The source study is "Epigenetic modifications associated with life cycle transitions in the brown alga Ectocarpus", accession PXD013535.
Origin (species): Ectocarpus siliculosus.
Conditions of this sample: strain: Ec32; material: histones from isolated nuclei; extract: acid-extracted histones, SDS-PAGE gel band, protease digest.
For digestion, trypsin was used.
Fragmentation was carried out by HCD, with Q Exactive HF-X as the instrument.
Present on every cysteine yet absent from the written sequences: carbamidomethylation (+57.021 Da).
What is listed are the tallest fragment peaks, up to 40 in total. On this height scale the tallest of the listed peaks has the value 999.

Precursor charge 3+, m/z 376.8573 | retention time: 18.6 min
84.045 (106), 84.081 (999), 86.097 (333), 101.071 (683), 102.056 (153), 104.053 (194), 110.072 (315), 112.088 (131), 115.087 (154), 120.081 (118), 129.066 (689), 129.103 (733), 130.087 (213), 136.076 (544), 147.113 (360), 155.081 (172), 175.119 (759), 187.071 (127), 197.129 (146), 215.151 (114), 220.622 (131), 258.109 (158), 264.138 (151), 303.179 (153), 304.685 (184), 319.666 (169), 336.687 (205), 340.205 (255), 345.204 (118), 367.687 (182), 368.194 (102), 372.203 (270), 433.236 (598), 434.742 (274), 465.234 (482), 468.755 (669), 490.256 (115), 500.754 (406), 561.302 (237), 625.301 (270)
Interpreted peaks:
mz,ion
175.119,y1 +R
336.687,y5^2
372.203,y6^2 +A
465.234,y8^2 +GE
500.754,y9^2 +A
129.066,b2 +GA
304.685,y5-CH4SO^2
340.205,y6-CH4SO^2
433.236,y8-CH4SO^2
468.755,y9-CH4SO^2
101.071,a2
258.109,internal AGE
84.045,imm E-H2O
102.056,imm E
104.053,imm M
112.088,imm R-NH3
Match: GAAGEAPPM(ox)RR
Est. probability: 99%
Also possible: none
Formula: C45H77N17O15S; Precursor error: -0.4 ppm; Bonds covered: 5 of 10; From protein: ribose-phosphate diphosphokinase (Esi_0252_0005, D7FTL1); Taxon: Ectocarpus siliculosus; Neutral mass: 1127.550 Da; Residues whose order the peaks leave open: G1-A2, G4-E5, P7-R10